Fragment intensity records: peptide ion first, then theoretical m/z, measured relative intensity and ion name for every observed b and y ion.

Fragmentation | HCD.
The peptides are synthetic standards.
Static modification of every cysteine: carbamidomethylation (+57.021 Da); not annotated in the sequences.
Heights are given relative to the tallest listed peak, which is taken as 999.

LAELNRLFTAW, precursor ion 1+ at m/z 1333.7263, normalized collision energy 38
m=185.128;h=639 "b2"
m=205.097;h=110 "y1"
m=276.134;h=80 "y2"
m=314.171;h=999 "b3"
m=377.182;h=20 "y3"
m=427.255;h=180 "b4"
m=541.298;h=90 "b5"
m=697.399;h=350 "b6"
m=793.436;h=140 "y6"
m=810.483;h=50 "b7"
m=907.478;h=30 "y7"
m=957.552;h=30 "b8"
m=1020.562;h=150 "y8"
m=1058.599;h=50 "b9"
m=1129.636;h=70 "b10"
m=1149.605;h=20 "y9"

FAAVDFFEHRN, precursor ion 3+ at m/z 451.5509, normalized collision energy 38
m=213.614;h=70 "y3^2"
m=219.113;h=430 "b2"
m=289.162;h=240 "y2"
m=290.150;h=70 "b3"
m=351.670;h=160 "y5^2"
m=425.204;h=160 "y6^2"
m=426.221;h=999 "y3"
m=482.717;h=130 "y7^2"
m=532.251;h=60 "y8^2"
m=532.745;h=20 "b9^2"
m=555.263;h=529 "y4"
m=567.770;h=20 "y9^2"
m=702.332;h=579 "y5"
m=849.400;h=400 "y6"
m=964.427;h=569 "y7"
m=1063.496;h=60 "y8"
m=1064.484;h=30 "b9"

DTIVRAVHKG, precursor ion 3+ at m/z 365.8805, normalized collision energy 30
m=204.134;h=509 "y2"
m=217.082;h=180 "b2"
m=334.204;h=150 "y6^2"
m=341.193;h=160 "y3"
m=383.738;h=999 "y7^2"
m=440.280;h=919 "y8^2"
m=490.804;h=120 "y9^2"
m=511.299;h=30 "y5"
m=667.400;h=30 "y6"
m=766.468;h=40 "y7"

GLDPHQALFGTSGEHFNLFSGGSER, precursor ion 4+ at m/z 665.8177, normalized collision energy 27
m=171.113;h=160 "b2"
m=175.119;h=30 "y1"
m=253.122;h=20 "y5^2"
m=286.140;h=110 "b3"
m=296.638;h=110 "y6^2"
m=360.177;h=40 "b7^2"
m=370.172;h=40 "y7^2"
m=391.194;h=30 "y3"
m=416.719;h=90 "b8^2"
m=448.215;h=120 "y4"
m=490.253;h=60 "b9^2"
m=505.237;h=430 "y5"
m=518.764;h=30 "b10^2"
m=520.251;h=20 "b5"
m=569.288;h=20 "b11^2"
m=592.269;h=999 "y6"
m=603.617;h=20 "b17^3"
m=612.804;h=20 "b12^2"
m=625.799;h=70 "y11^2"
m=641.315;h=40 "b13^2"
m=648.310;h=30 "b6"
m=718.831;h=140 "y13^2"
m=719.347;h=360 "b7"
m=739.337;h=240 "y7"
m=757.359;h=20 "b22^3"
m=760.026;h=200 "y21^3"
m=762.347;h=350 "y14^2"
m=774.365;h=20 "b15^2"
m=786.370;h=140 "b23^3"
m=792.377;h=280 "y22^3"
m=812.871;h=200 "y15^2"
m=830.719;h=120 "y23^3"
m=832.431;h=410 "b8"
m=841.382;h=689 "y16^2"
m=847.900;h=20 "b16^2"
m=852.421;h=90 "y8"
m=868.414;h=20 "y24^3"
m=904.921;h=280 "b17^2"
m=914.916;h=440 "y17^2"
m=961.463;h=480 "b18^2"
m=966.464;h=80 "y9"
m=971.458;h=30 "y18^2"
m=979.500;h=80 "b9"
m=1006.977;h=30 "y19^2"
m=1034.997;h=90 "b19^2"
m=1036.521;h=60 "b10"
m=1071.006;h=20 "y20^2"
m=1113.532;h=50 "y10"
m=1250.591;h=20 "y11"

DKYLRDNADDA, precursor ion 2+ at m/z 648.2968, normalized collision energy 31
m=205.082;h=320 "y2"
m=244.129;h=500 "b2"
m=320.109;h=80 "y3"
m=407.193;h=290 "b3"
m=453.227;h=50 "b7^2"
m=488.746;h=170 "b8^2"
m=505.189;h=30 "y5"
m=520.277;h=40 "b4"
m=546.259;h=679 "b9^2"
m=590.783;h=210 "y10^2"
m=603.773;h=759 "b10^2"
m=676.378;h=100 "b5"
m=776.317;h=210 "y7"
m=791.405;h=140 "b6"
m=889.401;h=529 "y8"
m=905.448;h=150 "b7"
m=976.485;h=220 "b8"
m=1052.464;h=999 "y9"
m=1091.512;h=250 "b9"
m=1206.539;h=60 "b10"

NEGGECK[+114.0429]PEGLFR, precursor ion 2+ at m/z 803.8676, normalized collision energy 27
m=175.119;h=90 "y1"
m=244.093;h=140 "b2"
m=301.114;h=40 "b3"
m=322.187;h=110 "y2"
m=358.136;h=40 "b4"
m=435.271;h=30 "y3"
m=480.767;h=10 "y7^2"
m=487.178;h=60 "b5"
m=492.293;h=130 "y4"
m=560.782;h=60 "y8^2"
m=621.336;h=30 "y5"
m=625.303;h=50 "y9^2"
m=647.209;h=20 "b6"
m=653.814;h=100 "y10^2"
m=682.325;h=340 "y11^2"
m=718.388;h=999 "y6"
m=746.846;h=280 "y12^2"
m=889.347;h=180 "b7"
m=960.526;h=160 "y7"
m=1115.442;h=30 "b9"
m=1120.557;h=230 "y8"
m=1249.599;h=50 "y9"
m=1285.548;h=20 "b11"
m=1306.621;h=80 "y10"
m=1363.642;h=210 "y11"
m=1432.616;h=30 "b12"

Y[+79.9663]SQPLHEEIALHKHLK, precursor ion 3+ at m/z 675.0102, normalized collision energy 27
m=147.113;h=70 "y1"
m=260.197;h=30 "y2"
m=331.069;h=80 "b2"
m=331.708;h=40 "y5^2"
m=388.250;h=30 "y6^2"
m=397.256;h=60 "y3"
m=423.769;h=40 "y7^2"
m=459.128;h=130 "b3"
m=480.311;h=70 "y8^2"
m=525.351;h=40 "y4"
m=532.708;h=20 "b8^2"
m=544.832;h=20 "y9^2"
m=589.250;h=20 "b9^2"
m=609.354;h=40 "y10^2"
m=624.768;h=20 "b10^2"
m=662.410;h=80 "y5"
m=677.883;h=130 "y11^2"
m=734.425;h=30 "y12^2"
m=749.840;h=20 "b12^2"
m=775.494;h=40 "y6"
m=782.952;h=999 "y13^2"
m=813.887;h=70 "b13^2"
m=846.531;h=70 "y7"
m=846.981;h=30 "y14^2"
m=890.497;h=40 "y15^2"
m=938.959;h=140 "b15^2"
m=1064.408;h=60 "b8"
m=1177.493;h=30 "b9"
m=1248.530;h=20 "b10"

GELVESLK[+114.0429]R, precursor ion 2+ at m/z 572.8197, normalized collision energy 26
m=175.119;h=80 "y1"
m=187.071;h=210 "b2"
m=300.155;h=649 "b3"
m=373.711;h=10 "y5^2"
m=399.224;h=180 "b4"
m=417.257;h=110 "y2"
m=423.246;h=100 "y6^2"
m=479.788;h=270 "y7^2"
m=528.266;h=60 "b5"
m=530.341;h=110 "y3"
m=544.309;h=50 "y8^2"
m=615.298;h=20 "b6"
m=617.373;h=440 "y4"
m=746.416;h=999 "y5"
m=845.484;h=420 "y6"
m=958.568;h=90 "y7"
m=970.520;h=30 "b8"

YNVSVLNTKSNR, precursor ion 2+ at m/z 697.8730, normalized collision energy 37
m=175.119;h=100 "y1"
m=278.114;h=999 "b2"
m=289.162;h=40 "y2"
m=360.193;h=20 "y6^2"
m=376.194;h=120 "y3"
m=377.182;h=110 "b3"
m=416.735;h=50 "y7^2"
m=464.214;h=40 "b4"
m=466.270;h=20 "y8^2"
m=504.289;h=90 "y4"
m=509.786;h=50 "y9^2"
m=510.280;h=20 "b9^2"
m=559.320;h=30 "y10^2"
m=605.337;h=160 "y5"
m=616.341;h=20 "y11^2"
m=719.379;h=390 "y6"
m=832.464;h=569 "y7"
m=931.532;h=250 "y8"
m=1018.564;h=679 "y9"
m=1019.552;h=280 "b9"
m=1117.632;h=210 "y10"
m=1231.675;h=40 "y11"

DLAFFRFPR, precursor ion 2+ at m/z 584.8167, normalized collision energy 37
m=175.119;h=200 "y1"
m=229.118;h=450 "b2"
m=272.172;h=120 "y2"
m=288.174;h=20 "y4^2"
m=300.155;h=240 "b3"
m=361.708;h=30 "y5^2"
m=419.240;h=150 "y3"
m=435.243;h=50 "y6^2"
m=447.224;h=30 "b4"
m=470.761;h=120 "y7^2"
m=527.303;h=999 "y8^2"
m=575.341;h=20 "y4"
m=722.410;h=50 "y5"
m=750.393;h=70 "b6"
m=869.478;h=80 "y6"
m=940.515;h=30 "y7"
m=994.515;h=20 "b8"